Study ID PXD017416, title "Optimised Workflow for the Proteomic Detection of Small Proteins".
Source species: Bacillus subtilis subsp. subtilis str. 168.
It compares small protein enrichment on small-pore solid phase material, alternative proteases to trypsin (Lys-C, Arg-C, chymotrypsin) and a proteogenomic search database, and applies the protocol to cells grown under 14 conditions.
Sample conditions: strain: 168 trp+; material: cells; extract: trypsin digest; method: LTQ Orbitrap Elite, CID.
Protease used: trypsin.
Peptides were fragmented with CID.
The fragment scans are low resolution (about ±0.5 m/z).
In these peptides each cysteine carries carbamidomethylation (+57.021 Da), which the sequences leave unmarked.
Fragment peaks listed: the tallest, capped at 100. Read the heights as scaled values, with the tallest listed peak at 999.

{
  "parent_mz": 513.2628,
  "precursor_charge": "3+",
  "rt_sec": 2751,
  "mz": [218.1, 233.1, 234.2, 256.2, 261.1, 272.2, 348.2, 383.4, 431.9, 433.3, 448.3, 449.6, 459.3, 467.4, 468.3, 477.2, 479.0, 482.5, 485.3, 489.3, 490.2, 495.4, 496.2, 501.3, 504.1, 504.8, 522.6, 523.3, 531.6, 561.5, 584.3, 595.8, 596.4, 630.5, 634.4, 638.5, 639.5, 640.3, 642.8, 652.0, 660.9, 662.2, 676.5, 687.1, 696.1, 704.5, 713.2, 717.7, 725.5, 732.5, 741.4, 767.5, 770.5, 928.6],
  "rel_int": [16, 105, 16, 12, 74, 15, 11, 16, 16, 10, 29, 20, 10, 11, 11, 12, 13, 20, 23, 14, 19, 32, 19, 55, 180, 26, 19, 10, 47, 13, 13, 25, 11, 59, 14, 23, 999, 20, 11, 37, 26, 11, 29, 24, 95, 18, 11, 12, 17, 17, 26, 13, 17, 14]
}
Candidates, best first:
  FLSEQKEDLTEAK	confident, 99%
Formula: C67H108N16O25
Calculated monoisotopic mass: 1536.7672 Da
Intensity explained: 63%
Bond coverage: 7 of 12
Organism: Bacillus subtilis
Neutral mass: 1536.767 Da
Order taken from the database: Q5-E7, D8-L9, T10-E11, A12-K13
Fragment annotation:
mz,ion
233.1,a2+
261.1,b2+
448.3,y4+
531.6,y9++
595.8,y10++
630.5,y11-H2O++
639.5,y11++
652.0,b11-H2O++
660.9,b11++
676.5,y6+
696.1,y12++